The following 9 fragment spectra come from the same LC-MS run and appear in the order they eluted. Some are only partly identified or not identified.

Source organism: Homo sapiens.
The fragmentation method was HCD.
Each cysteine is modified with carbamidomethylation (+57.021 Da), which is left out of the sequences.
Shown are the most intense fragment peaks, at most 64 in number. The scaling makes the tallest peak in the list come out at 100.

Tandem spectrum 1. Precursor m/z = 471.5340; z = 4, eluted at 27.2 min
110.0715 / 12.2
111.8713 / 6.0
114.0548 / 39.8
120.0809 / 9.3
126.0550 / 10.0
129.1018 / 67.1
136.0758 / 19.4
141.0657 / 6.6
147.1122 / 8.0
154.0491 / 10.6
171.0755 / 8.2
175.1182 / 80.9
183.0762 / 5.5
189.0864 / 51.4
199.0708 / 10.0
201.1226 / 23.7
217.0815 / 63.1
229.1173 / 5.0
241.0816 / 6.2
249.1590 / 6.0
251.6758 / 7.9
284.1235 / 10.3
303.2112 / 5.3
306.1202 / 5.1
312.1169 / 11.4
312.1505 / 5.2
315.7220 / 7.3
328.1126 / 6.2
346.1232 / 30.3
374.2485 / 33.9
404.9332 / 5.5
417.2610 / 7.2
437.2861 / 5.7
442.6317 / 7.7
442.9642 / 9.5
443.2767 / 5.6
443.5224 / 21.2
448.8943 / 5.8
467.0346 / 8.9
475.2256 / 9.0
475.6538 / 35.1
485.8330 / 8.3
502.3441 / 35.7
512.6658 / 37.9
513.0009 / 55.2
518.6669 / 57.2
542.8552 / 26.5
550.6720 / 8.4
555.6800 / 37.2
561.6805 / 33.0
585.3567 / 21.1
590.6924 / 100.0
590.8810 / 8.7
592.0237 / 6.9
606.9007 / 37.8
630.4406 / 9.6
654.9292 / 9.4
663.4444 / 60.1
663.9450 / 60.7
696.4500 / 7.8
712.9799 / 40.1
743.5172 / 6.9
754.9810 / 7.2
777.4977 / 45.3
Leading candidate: [+42.0106]-ASEEVLKNRAIKKAKR - 0.99
Mods: acetylation on the N-terminus
Precursor mass error: -2.3 ppm
From protein: Nuclear pore complex protein Nup50 (NUP50, Q9UKX7)
Taxon: Homo sapiens
Ions assigned:
114.0548 b1+
175.1182 y1+
183.0762 b2-H2O+
189.0864 SE-CO internal
199.0708 SE-H2O internal
201.1226 EV-CO internal
217.0815 SE internal
229.1173 EV internal
251.6758 y4++
303.2112 y2+
312.1169 b3-H2O+
315.7220 y5++
328.1126 SEE-H2O internal
346.1232 SEE internal
374.2485 y3+
404.9332 y10+++
442.6317 y11+++
442.9642 y11+++ 13C
467.0346 parent-H2O++++
475.6538 y12+++
485.8330 y8++
502.3441 y4+
518.6669 y13+++
542.8552 y9++
561.6805 y14+++
590.6924 y15+++
606.9007 y10++
630.4406 y5+
654.9292 y11-NH3++
663.4444 y11++
663.9450 y11++ 13C
712.9799 y12++
743.5172 y6+
777.4977 y13++

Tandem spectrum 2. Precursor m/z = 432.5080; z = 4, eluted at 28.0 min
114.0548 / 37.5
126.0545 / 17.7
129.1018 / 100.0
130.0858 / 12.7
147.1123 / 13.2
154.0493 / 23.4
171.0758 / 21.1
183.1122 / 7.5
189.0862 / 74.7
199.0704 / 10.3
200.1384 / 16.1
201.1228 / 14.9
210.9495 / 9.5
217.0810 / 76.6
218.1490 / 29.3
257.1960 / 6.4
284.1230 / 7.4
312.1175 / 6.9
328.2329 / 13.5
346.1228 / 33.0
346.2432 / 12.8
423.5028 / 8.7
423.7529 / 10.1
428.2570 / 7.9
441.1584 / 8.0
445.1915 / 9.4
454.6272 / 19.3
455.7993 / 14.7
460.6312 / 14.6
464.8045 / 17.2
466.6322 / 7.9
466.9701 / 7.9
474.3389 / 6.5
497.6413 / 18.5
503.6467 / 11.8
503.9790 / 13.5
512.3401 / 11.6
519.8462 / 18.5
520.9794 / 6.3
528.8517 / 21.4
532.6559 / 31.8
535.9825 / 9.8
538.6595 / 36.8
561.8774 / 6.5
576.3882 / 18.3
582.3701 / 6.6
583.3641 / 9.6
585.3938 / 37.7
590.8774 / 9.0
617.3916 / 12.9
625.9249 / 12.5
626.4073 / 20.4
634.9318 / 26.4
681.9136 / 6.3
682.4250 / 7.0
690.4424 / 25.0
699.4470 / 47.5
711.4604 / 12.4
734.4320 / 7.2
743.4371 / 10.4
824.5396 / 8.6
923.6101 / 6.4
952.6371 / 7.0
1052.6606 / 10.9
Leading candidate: [+42.0106]-ASEEVLKNRAIKKAK - 0.99
Mods: acetylation on the N-terminus
Precursor mass error: -4.2 ppm
From protein: Nuclear pore complex protein Nup50 (NUP50, Q9UKX7)
Taxon: Homo sapiens
Ions assigned:
114.0548 b1+
129.1018 y1-H2O+
130.0858 y1-NH3+
147.1123 y1+
200.1384 y2-H2O+
201.1228 y2-NH3+
218.1490 y2+
312.1175 b3-H2O+
328.2329 y3-H2O+
346.1228 SEE internal
346.2432 y3+
441.1584 b4-H2O+
445.1915 SEEV internal
464.8045 y8++
466.6322 y12+++
466.9701 y12+++ 13C
474.3389 y4+
528.8517 y9++
538.6595 y14+++
585.3938 y10++
634.9318 y11++
690.4424 y12-H2O++
699.4470 y12++

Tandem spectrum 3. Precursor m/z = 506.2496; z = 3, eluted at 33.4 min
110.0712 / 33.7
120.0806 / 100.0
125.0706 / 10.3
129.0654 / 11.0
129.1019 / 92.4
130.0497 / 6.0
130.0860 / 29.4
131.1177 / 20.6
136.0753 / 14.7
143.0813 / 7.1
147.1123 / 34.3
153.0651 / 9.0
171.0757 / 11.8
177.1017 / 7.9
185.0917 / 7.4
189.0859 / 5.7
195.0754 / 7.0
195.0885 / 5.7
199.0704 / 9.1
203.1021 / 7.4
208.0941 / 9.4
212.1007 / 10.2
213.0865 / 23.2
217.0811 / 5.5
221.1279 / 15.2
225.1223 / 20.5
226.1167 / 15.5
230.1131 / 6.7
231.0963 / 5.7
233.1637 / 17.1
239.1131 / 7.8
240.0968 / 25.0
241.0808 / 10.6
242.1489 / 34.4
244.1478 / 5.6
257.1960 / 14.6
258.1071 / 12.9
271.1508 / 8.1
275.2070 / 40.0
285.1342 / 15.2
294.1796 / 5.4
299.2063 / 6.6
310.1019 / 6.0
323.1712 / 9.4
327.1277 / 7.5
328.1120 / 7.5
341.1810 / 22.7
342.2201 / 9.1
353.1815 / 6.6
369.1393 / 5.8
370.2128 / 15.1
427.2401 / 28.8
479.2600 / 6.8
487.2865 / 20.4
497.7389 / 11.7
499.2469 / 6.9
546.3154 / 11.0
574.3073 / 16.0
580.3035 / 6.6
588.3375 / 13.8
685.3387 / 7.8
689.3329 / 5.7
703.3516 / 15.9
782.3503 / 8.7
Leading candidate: FHGNKTEDTPDKK - 0.99
Mods: none
Precursor mass error: -3.2 ppm
From protein: Nuclear pore complex protein Nup50 (NUP50, Q9UKX7)
Taxon: Homo sapiens
Ions assigned:
110.0712 immonium H
120.0806 immonium F
129.1019 y1-H2O+
130.0860 y1-NH3+
147.1123 y1+
244.1478 y4++
257.1960 y2-H2O+
275.2070 y2+
285.1342 b2+
341.1810 PDK internal
487.2865 y4+
588.3375 y5+
685.3387 b6+

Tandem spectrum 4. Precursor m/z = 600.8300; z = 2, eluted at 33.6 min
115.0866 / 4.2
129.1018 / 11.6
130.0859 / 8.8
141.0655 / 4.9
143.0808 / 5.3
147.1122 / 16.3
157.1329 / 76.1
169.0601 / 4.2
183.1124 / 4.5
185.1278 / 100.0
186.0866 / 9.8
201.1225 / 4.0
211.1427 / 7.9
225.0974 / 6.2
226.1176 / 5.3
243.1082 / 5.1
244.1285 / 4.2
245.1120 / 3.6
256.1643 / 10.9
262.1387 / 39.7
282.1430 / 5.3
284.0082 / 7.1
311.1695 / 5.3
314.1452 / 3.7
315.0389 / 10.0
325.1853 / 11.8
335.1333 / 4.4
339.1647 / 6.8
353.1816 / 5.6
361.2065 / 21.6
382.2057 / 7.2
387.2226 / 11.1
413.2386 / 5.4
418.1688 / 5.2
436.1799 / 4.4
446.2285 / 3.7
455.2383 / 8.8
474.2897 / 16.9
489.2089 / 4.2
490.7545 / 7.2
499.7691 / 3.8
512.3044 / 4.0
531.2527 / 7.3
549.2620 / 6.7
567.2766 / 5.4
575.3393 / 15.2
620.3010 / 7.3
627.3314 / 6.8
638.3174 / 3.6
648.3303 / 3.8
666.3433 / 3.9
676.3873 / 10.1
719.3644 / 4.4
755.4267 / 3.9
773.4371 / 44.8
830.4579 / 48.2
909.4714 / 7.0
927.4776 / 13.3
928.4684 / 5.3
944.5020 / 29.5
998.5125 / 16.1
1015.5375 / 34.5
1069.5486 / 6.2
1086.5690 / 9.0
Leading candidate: LAANGPTTLVDK selected as M+1 - 0.90
Mods: none
From protein: Nuclear pore complex protein Nup50 (NUP50, Q9UKX7)
Taxon: Homo sapiens
Ions assigned:
115.0866 AA-CO internal
129.1018 y1-H2O+
130.0859 y1-NH3+
143.0808 AA internal
147.1122 y1+
157.1329 a2+
185.1278 b2+
186.0866 AN internal
243.1082 ANG internal
244.1285 y2-H2O+
245.1120 y2-NH3+
256.1643 b3+
262.1387 y2+
314.1452 AANG internal
353.1816 b4-NH3+
361.2065 y3+
387.2226 y7++
413.2386 PTTL internal
474.2897 y4+
512.3044 PTTLV internal
575.3393 y5+
627.3314 PTTLVD internal
676.3873 y6+
755.4267 y7-H2O+
773.4371 y7+
830.4579 y8+
927.4776 y9-NH3+
944.5020 y9+
998.5125 y10-NH3+
1015.5375 y10+
1069.5486 y11-NH3+
1086.5690 y11+

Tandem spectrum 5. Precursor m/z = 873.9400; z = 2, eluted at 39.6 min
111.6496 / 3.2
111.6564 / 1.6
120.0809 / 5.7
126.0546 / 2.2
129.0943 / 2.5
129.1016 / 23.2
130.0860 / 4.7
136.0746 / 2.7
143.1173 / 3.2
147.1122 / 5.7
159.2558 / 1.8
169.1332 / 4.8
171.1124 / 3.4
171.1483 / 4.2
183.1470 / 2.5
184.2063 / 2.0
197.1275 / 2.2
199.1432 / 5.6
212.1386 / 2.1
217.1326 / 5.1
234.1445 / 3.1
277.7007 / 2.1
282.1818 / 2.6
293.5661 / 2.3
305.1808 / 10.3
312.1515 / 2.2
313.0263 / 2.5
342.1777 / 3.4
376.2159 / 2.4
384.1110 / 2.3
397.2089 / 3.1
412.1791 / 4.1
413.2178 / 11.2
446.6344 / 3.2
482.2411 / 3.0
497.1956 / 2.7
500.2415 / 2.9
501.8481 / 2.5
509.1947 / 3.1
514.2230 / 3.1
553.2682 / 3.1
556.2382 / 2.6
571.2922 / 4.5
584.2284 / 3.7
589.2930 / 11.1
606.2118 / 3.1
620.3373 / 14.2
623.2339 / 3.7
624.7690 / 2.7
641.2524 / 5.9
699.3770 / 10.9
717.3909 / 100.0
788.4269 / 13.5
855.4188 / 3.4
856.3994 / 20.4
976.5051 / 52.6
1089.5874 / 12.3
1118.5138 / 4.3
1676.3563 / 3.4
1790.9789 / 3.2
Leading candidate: GLSN[+0.9840]GNNITSAPPFASAK - 0.60; else GLSNGNNITSAPPFASAK selected as M+1 - 0.15; else GLSNGNN[+0.9840]ITSAPPFASAK - 0.10; else GLSNGN[+0.9840]NITSAPPFASAK - 0.05
From protein: Nuclear pore complex protein Nup50 (NUP50, Q9UKX7)
Taxon: Homo sapiens
Ions assigned (top candidate):
120.0809 immonium F
129.1016 y1-H2O+
130.0860 y1-NH3+
143.1173 a2+
147.1122 y1+
171.1124 b2+
305.1808 y3+
342.1777 NNI internal
376.2159 y4+
412.1791 b5-H2O+
413.2178 APPF internal
620.3373 y6+
641.2524 b7-NH3+
699.3770 y7-H2O+
717.3909 y7+
788.4269 y8+
976.5051 y10+
1089.5874 y11+

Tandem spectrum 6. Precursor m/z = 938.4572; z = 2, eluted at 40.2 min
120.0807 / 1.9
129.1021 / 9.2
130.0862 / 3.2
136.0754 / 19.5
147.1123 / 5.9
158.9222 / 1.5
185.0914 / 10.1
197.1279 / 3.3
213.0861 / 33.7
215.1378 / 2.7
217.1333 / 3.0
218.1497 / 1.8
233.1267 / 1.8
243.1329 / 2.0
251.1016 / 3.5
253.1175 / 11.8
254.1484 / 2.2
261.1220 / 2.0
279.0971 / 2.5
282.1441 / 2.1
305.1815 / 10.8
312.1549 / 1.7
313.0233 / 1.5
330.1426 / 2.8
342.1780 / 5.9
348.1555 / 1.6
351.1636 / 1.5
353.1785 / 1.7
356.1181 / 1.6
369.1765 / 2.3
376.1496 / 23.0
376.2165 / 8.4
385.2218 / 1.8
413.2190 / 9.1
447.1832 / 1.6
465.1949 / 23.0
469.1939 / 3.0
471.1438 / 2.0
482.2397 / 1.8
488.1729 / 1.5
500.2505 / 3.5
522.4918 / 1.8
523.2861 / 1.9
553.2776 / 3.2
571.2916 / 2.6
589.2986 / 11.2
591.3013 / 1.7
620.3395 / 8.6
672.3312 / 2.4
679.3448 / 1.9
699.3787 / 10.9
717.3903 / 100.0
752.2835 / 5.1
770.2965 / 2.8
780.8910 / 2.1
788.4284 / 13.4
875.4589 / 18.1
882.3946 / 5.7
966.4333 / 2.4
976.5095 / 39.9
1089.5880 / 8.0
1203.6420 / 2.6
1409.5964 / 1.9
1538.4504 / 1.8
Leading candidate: EGLSN[+0.9840]GNNITSAPPFASAK - 0.90; else EGLSNGN[+0.9840]NITSAPPFASAK - 0.05
Positional isomers that this scan does not fully resolve.
Mods: deamidation on N5
Precursor mass error: -0.6 ppm
From protein: Nuclear pore complex protein Nup50 (NUP50, Q9UKX7)
Taxon: Homo sapiens
Ions assigned (top candidate):
120.0807 immonium F
129.1021 y1-H2O+
130.0862 y1-NH3+
147.1123 y1+
197.1279 IT-H2O internal
215.1378 IT internal
218.1497 y2+
282.1441 b3-H2O+
305.1815 y3+
342.1780 NNI internal
353.1785 SAPP internal
369.1765 b4-H2O+
376.2165 y4+
413.2190 APPF internal
500.2505 PPFAS internal
523.2861 y5+
620.3395 y6+
679.3448 y14-NH3++
699.3787 y7-H2O+
717.3903 y7+
770.2965 b8-NH3+
788.4284 y8+
875.4589 y9+
882.3946 b9-H2O+
976.5095 y10+
1089.5880 y11+
1203.6420 y12+

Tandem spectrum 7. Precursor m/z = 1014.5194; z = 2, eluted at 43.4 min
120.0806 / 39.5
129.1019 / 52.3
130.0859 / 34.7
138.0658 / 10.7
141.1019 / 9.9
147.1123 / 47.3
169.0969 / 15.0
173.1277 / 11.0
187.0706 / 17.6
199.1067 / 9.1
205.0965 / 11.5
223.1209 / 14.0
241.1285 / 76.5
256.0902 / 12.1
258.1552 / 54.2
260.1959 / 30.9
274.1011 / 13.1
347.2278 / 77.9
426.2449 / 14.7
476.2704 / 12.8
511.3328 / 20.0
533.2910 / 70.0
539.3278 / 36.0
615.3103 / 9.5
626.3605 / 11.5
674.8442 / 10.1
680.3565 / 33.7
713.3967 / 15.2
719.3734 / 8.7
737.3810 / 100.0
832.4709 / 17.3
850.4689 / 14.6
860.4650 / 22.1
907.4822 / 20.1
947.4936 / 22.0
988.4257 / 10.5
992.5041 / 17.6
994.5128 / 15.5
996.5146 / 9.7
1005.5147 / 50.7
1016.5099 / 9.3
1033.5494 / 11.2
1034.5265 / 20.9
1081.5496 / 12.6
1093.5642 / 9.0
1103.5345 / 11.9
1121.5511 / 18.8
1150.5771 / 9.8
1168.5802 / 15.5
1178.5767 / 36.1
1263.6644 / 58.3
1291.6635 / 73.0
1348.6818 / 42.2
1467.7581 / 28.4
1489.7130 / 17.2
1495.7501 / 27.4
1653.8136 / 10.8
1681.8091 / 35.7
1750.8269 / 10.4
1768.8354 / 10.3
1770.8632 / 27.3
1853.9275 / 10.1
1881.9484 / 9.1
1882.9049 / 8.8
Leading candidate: TRPAISSFSSSGIGFGESLK - 0.99
Mods: none
Precursor mass error: -4.0 ppm
From protein: Nuclear pore complex protein Nup153 (NUP153, P49790)
Taxon: Homo sapiens
Ions assigned:
120.0806 immonium F
129.1019 y1-H2O+
130.0859 y1-NH3+
141.1019 PA-CO internal
147.1123 y1+
169.0969 PA internal
187.0706 GE internal
205.0965 GF internal
241.1285 b2-NH3+
256.0902 GES-H2O internal
258.1552 b2+
260.1959 y2+
274.1011 GES internal
347.2278 y3+
426.2449 b4+
476.2704 y4+
511.3328 a5+
533.2910 y5+
539.3278 b5+
626.3605 b6+
674.8442 b14++
680.3565 y6+
713.3967 b7+
719.3734 y7-H2O+
737.3810 y7+
832.4709 a8+
850.4689 y8+
860.4650 b8+
907.4822 y9+
947.4936 b9+
994.5128 y10+
1005.5147 parent-H2O++
1016.5099 b10-H2O+
1034.5265 b10+
1081.5496 y11+
1093.5642 a11+
1103.5345 b11-H2O+
1121.5511 b11+
1150.5771 y12-H2O+
1168.5802 y12+
1178.5767 b12+
1263.6644 a13+
1291.6635 b13+
1348.6818 b14+
1467.7581 a15+
1489.7130 y15+
1495.7501 b15+
1653.8136 a17+
1681.8091 b17+
1750.8269 b18-H2O+
1768.8354 b18+

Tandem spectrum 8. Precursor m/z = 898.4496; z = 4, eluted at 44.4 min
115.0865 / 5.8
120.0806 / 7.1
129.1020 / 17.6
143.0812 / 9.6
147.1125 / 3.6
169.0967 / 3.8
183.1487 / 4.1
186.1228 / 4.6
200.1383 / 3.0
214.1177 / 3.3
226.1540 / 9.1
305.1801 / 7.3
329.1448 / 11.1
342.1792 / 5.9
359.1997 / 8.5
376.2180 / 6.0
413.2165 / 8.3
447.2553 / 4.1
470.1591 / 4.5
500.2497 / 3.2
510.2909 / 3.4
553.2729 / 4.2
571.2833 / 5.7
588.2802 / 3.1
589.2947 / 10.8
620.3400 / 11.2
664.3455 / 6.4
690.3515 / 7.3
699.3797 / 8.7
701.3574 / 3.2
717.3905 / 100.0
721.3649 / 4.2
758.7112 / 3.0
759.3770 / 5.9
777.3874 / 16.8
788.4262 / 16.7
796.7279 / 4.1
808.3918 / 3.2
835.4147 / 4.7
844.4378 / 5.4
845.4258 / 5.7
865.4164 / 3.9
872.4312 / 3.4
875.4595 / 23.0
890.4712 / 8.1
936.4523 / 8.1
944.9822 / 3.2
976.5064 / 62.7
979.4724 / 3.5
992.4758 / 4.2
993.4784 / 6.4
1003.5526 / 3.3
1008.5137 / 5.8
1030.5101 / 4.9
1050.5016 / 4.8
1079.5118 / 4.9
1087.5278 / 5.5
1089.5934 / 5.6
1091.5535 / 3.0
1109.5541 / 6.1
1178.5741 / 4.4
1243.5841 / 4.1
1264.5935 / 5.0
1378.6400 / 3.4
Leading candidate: [+42.0106]-PSGGGRFSGFGSGAGGKPLEGLSNGNNITSAPPFASAK - 0.90
Mods: acetylation on the N-terminus
Precursor mass error: +4.0 ppm
From protein: Nuclear pore complex protein Nup50 (NUP50, Q9UKX7)
Taxon: Homo sapiens
Ions assigned:
120.0806 immonium F
129.1020 y1-H2O+
147.1125 y1+
169.0967 AP internal
186.1228 GK internal
200.1383 y2-H2O+
226.1540 KP internal
305.1801 y3+
342.1792 NNI internal
359.1997 y7++
376.2180 y4+
413.2165 APPF internal
500.2497 PPFAS internal
510.2909 PLEGL internal
571.2833 PPFASA internal
620.3400 y6+
699.3797 y7-H2O+
717.3905 y7+
758.7112 b25+++
788.4262 y8+
796.7279 b26+++
872.4312 b28+++
875.4595 y9+
976.5064 y10+
992.4758 b10+
1008.5137 b22++
1089.5934 y11+
1264.5935 b14+
1378.6400 b16+

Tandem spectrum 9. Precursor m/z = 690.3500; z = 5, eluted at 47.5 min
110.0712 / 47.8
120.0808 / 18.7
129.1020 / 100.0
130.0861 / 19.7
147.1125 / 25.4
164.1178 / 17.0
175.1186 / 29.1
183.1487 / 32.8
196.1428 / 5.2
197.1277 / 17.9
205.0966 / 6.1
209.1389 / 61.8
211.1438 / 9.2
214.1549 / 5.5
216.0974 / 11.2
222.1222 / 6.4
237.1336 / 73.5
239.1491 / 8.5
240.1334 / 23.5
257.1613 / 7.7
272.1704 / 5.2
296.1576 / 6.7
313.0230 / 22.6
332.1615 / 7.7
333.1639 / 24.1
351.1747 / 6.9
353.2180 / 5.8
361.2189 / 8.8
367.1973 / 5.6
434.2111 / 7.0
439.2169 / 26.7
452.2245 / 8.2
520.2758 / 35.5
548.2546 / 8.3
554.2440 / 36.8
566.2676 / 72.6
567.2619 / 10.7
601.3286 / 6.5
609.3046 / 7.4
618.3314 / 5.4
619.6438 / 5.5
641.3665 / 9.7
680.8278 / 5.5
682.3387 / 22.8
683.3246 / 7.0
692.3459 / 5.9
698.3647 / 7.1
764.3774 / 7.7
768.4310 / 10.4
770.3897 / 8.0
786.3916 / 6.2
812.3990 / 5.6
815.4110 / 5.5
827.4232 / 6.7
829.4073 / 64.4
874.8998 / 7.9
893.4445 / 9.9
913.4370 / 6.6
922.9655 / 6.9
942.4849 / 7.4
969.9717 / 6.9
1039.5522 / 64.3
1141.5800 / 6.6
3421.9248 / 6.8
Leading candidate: CSVRDWIVKHVNTNPLCDLTPIFKDYEK - 0.90
Mods: only the fixed ones
Precursor mass error: +0.6 ppm
From protein: Nuclear pore complex protein Nup50 (NUP50, Q9UKX7)
Taxon: Homo sapiens
Ions assigned:
110.0712 immonium H
120.0808 immonium F
129.1020 y1-H2O+
130.0861 y1-NH3+
147.1125 y1+
333.1639 y5-NH3++
351.1747 HVN internal
439.2169 y3+
452.2245 HVNT internal
520.2758 y8++
554.2440 y4+
601.3286 PIFKD internal
618.3314 y10-H2O++
682.3387 y5+
812.3990 y13-H2O++
829.4073 y6+
942.4849 y7+
1039.5522 y8+